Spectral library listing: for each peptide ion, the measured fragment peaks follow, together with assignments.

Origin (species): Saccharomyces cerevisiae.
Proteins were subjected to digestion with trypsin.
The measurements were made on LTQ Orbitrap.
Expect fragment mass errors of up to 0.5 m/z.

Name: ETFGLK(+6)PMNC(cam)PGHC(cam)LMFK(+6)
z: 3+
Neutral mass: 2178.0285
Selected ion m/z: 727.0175
|m/z|intensity|ion|
|---:|---:|---:|
|234.18|7.7||
|294.39|7.0||
|305.30|11.5||
|388.28|5.6||
|398.02|6.2||
|399.17|6.8||
|416.17|12.6||
|417.21|18.5|b4-H2O|
|433.46|13.3||
|459.34|8.6||
|476.40|6.3||
|488.29|9.9||
|489.29|9.3||
|493.46|12.1||
|498.32|19.7|y8++|
|498.94|6.9||
|506.34|5.7||
|507.31|8.5||
|518.27|6.1||
|534.50|5.6||
|535.31|14.6||
|536.23|13.5||
|540.34|11.0||
|552.51|8.6||
|578.28|10.6|y9++|
|583.88|17.9|b10-H2O++ or b15+++|
|590.46|12.0||
|601.26|7.1||
|650.53|24.4|y16+++|
|674.35|9.4||
|675.35|10.2||
|683.75|16.9||
|691.34|20.7||
|692.38|17.0||
|700.76|5.9|y11++|
|704.34|10.3|y5|
|708.65|52.7||
|709.47|100.0||
|710.46|33.1||
|714.41|15.1||
|715.24|46.0||
|716.06|8.2||
|716.91|5.9||
|717.55|9.3||
|740.43|9.2||
|749.55|38.5|y12++|
|813.53|40.1||
|828.40|6.2||
|841.37|6.6|y6|
|872.93|8.3|y14++|
|878.11|5.6||
|898.53|5.9|y7|
|901.34|18.9|y15++|
|902.21|14.9||
|934.71|8.9||
|943.43|11.0||
|974.93|19.5|y16++|
|975.62|16.1||
|994.37|8.2||
|995.50|44.9|y8|
|996.53|10.5|y8 iso1|
|1006.53|6.2|b9-H2O|
|1008.03|9.4||
|1017.17|14.8||
Confidence: 99%